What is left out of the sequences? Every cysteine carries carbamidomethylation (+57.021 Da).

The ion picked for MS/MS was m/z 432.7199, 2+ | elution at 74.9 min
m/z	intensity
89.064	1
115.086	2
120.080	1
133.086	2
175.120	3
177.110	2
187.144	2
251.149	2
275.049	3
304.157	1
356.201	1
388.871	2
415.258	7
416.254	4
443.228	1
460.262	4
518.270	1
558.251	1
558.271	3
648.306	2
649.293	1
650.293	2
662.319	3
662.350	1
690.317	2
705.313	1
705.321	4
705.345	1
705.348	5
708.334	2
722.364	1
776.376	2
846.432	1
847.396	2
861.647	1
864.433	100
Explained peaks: 864.43 (prec+), 460.26 (y3+), 705.32 (y5-NH3+), 558.27 (y4-NH3+), 175.12 (y1+), 776.38 (y6-NH3+), 690.32 (b6+), 115.09 (a2+), 120.08 (immonium F), 443.23 (y3-NH3+), 722.36 (y5+), 304.16 (y2+)
ID: AAFDRER (75%)
Neutral mass: 863.425 Da

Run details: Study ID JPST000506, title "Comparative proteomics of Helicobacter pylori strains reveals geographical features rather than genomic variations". Sample details: organism: Helicobacter pylori. Enzyme: trypsin.